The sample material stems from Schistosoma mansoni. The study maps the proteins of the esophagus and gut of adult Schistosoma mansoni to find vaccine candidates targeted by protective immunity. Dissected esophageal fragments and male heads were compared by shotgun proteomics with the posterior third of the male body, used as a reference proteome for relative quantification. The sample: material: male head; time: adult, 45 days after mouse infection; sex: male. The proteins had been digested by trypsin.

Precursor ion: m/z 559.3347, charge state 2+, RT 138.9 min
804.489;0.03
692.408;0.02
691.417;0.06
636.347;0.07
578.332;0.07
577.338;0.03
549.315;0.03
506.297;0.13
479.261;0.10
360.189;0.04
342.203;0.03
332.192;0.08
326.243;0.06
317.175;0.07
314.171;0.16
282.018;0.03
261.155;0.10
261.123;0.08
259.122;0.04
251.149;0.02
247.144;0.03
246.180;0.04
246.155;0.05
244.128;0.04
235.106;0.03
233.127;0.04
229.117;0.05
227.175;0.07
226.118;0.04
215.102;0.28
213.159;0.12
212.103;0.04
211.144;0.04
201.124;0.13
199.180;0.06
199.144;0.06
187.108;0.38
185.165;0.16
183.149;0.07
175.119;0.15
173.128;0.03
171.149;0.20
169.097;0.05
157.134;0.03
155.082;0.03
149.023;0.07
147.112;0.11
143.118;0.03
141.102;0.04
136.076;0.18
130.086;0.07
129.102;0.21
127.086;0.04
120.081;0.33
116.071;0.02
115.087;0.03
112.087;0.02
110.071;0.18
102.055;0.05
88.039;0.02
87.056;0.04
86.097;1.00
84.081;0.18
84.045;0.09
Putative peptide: DVVILVFANK (prob. 99%)
PTMs: none | Monoisotopic mass: 1116.6543 Da | Precursor error: +0.5 ppm | Intensity explained: 65% | Bond coverage: 8 of 9 | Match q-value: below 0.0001 | From protein: ADP-ribosylation factor (G4VDJ6) | Position in protein: 118-127 | Order not shown by the fragments: D1-V2
Peak identities: 86.097: imm. L/I; 187.108: a2; 120.081: imm. F; 215.102: b2; 129.102: y1-H2O; 171.149: int. VV-CO; 84.081: imm. K-NH3; 185.165: int. VI-CO; 314.171: b3; 213.159: int. VI; 147.112: y1; 479.261: y4; 261.155: y2; 332.192: y3; 130.086: y1-NH3; 227.175: int. IL; 578.332: y5; 199.144: int. VV; 326.243: int. VIL; 199.180: int. IL-CO; 691.417: y6; 87.056: imm. N; 244.128: y2-NH3; 804.489: y7; 247.144: int. VF; 88.039: a1